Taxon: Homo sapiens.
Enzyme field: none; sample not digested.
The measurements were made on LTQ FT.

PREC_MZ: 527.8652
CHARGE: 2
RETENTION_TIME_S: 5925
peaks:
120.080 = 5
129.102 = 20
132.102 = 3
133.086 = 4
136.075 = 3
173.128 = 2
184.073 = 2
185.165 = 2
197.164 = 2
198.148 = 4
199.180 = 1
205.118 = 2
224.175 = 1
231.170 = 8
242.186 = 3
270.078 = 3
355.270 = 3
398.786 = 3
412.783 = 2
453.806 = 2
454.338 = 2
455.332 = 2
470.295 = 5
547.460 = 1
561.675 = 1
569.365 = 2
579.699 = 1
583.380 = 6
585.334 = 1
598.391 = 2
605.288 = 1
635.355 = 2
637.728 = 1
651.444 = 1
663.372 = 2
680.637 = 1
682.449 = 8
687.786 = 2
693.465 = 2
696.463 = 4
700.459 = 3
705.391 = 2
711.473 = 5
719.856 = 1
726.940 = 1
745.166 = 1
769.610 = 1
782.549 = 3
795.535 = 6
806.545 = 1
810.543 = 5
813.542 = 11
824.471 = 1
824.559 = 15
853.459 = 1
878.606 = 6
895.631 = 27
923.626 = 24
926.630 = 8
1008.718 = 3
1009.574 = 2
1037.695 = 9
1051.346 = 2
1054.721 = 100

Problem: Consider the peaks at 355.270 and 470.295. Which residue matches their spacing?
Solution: The gap equals 115.025 and corresponds to aspartate (D), which has a residue mass of 115.027.

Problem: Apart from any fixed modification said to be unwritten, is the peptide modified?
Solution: No modifications to list.

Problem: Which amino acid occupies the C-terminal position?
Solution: Leucine or isoleucine (L/I)

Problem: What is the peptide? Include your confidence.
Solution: KLLDKLLVL
Assignment confidence: 99%

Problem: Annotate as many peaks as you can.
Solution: y1+ 132.102, b2-H2O+ 224.175, y2+ 231.170, b2+ 242.186, b3+ 355.270, b7++ 412.783, b8-NH3++ 453.806, int. KLLV 454.338, b4+ 470.295, b5+ 598.391, y6-H2O+ 682.449, b6-H2O+ 693.465, y6+ 700.459, b6+ 711.473, y7-H2O+ 795.535, b7-H2O+ 806.545, y7+ 813.542, b7+ 824.559, a8+ 895.631, b8+ 923.626, y8+ 926.630, precursor+ 1054.721

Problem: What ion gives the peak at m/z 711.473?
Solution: The peak at m/z 711.473 is assigned to b6+, which represents the first 6 residues (KLLDKL), charge 1+.

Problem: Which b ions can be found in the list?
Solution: b2, b3, b4, b5, b6, b7 and b8.

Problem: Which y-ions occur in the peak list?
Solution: y1, y2, y6, y7 and y8.

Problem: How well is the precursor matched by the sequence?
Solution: Error -0.3 ppm vs. calculated m/z 527.8654.